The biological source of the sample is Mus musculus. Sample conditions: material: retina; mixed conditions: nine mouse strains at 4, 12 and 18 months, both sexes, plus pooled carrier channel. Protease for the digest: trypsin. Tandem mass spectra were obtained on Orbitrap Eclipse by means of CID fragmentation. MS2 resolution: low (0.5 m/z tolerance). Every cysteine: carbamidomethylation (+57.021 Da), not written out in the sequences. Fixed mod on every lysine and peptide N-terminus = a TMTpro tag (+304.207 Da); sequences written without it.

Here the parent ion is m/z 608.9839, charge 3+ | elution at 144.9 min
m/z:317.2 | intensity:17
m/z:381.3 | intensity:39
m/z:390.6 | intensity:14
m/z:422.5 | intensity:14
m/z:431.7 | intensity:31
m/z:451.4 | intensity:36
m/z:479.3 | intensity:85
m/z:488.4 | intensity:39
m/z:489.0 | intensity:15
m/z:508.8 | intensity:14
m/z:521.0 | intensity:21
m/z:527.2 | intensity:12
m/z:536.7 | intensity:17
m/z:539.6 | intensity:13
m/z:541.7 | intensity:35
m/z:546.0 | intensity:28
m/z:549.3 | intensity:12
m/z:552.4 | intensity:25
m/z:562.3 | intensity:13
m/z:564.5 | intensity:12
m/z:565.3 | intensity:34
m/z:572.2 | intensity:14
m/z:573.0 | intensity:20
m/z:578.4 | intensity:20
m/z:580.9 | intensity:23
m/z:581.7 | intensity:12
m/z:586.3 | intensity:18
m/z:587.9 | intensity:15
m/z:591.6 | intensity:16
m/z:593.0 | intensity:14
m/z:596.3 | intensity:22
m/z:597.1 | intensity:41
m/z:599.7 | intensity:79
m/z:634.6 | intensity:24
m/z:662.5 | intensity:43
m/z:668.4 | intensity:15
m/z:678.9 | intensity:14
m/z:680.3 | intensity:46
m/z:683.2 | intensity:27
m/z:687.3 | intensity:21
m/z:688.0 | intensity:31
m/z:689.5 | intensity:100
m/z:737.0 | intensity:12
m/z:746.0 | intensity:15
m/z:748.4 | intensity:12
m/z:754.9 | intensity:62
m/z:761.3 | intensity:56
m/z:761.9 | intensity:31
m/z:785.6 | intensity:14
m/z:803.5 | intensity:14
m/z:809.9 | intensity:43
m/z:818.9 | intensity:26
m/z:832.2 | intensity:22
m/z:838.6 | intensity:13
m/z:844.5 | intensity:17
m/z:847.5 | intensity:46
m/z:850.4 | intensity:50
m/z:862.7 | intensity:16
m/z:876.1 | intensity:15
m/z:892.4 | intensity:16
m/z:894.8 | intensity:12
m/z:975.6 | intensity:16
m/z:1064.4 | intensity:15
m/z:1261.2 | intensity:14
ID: EEVVTIDTWMQGL (good, 90%)
PTMs: only the fixed ones; Chemical formula: C75[13C]7H130N16[15N]2O26S; Matched intensity: 42%; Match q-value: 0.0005; Order not fixed by the main ion series: E1-V3
Assigned peaks:
m/z:317.2 | intensity:17 | annotation:y3
m/z:381.3 | intensity:39 | annotation:unassigned
m/z:390.6 | intensity:14 | annotation:unassigned
m/z:422.5 | intensity:14 | annotation:unassigned
m/z:431.7 | intensity:31 | annotation:unassigned
m/z:451.4 | intensity:36 | annotation:unassigned
m/z:479.3 | intensity:85 | annotation:b6-H2O++
m/z:488.4 | intensity:39 | annotation:b6++
m/z:489.0 | intensity:15 | annotation:unassigned
m/z:508.8 | intensity:14 | annotation:unassigned
m/z:521.0 | intensity:21 | annotation:unassigned
m/z:527.2 | intensity:12 | annotation:unassigned
m/z:536.7 | intensity:17 | annotation:unassigned
m/z:539.6 | intensity:13 | annotation:unassigned
m/z:541.7 | intensity:35 | annotation:unassigned
m/z:546.0 | intensity:28 | annotation:b7++
m/z:549.3 | intensity:12 | annotation:unassigned
m/z:552.4 | intensity:25 | annotation:unassigned
m/z:562.3 | intensity:13 | annotation:unassigned
m/z:564.5 | intensity:12 | annotation:unassigned
m/z:565.3 | intensity:34 | annotation:unassigned
m/z:572.2 | intensity:14 | annotation:unassigned
m/z:573.0 | intensity:20 | annotation:unassigned
m/z:578.4 | intensity:20 | annotation:unassigned
m/z:580.9 | intensity:23 | annotation:unassigned
m/z:581.7 | intensity:12 | annotation:unassigned
m/z:586.3 | intensity:18 | annotation:unassigned
m/z:587.9 | intensity:15 | annotation:unassigned
m/z:591.6 | intensity:16 | annotation:unassigned
m/z:593.0 | intensity:14 | annotation:unassigned
m/z:596.3 | intensity:22 | annotation:b8++
m/z:597.1 | intensity:41 | annotation:unassigned
m/z:599.7 | intensity:79 | annotation:unassigned
m/z:634.6 | intensity:24 | annotation:unassigned
m/z:662.5 | intensity:43 | annotation:b3
m/z:668.4 | intensity:15 | annotation:unassigned
m/z:678.9 | intensity:14 | annotation:unassigned
m/z:680.3 | intensity:46 | annotation:unassigned
m/z:683.2 | intensity:27 | annotation:unassigned
m/z:687.3 | intensity:21 | annotation:unassigned
m/z:688.0 | intensity:31 | annotation:unassigned
m/z:689.5 | intensity:100 | annotation:b9++
m/z:737.0 | intensity:12 | annotation:unassigned
m/z:746.0 | intensity:15 | annotation:b10-H2O++
m/z:748.4 | intensity:12 | annotation:unassigned
m/z:754.9 | intensity:62 | annotation:b10++
m/z:761.3 | intensity:56 | annotation:b4
m/z:761.9 | intensity:31 | annotation:unassigned
m/z:785.6 | intensity:14 | annotation:unassigned
m/z:803.5 | intensity:14 | annotation:unassigned
m/z:809.9 | intensity:43 | annotation:b11-H2O++
m/z:818.9 | intensity:26 | annotation:b11++
m/z:832.2 | intensity:22 | annotation:unassigned
m/z:838.6 | intensity:13 | annotation:b12-H2O++
m/z:844.5 | intensity:17 | annotation:b5-H2O
m/z:847.5 | intensity:46 | annotation:b12++
m/z:850.4 | intensity:50 | annotation:y7
m/z:862.7 | intensity:16 | annotation:b5
m/z:876.1 | intensity:15 | annotation:unassigned
m/z:892.4 | intensity:16 | annotation:unassigned
m/z:894.8 | intensity:12 | annotation:unassigned
m/z:975.6 | intensity:16 | annotation:b6
m/z:1064.4 | intensity:15 | annotation:y9
m/z:1261.2 | intensity:14 | annotation:unassigned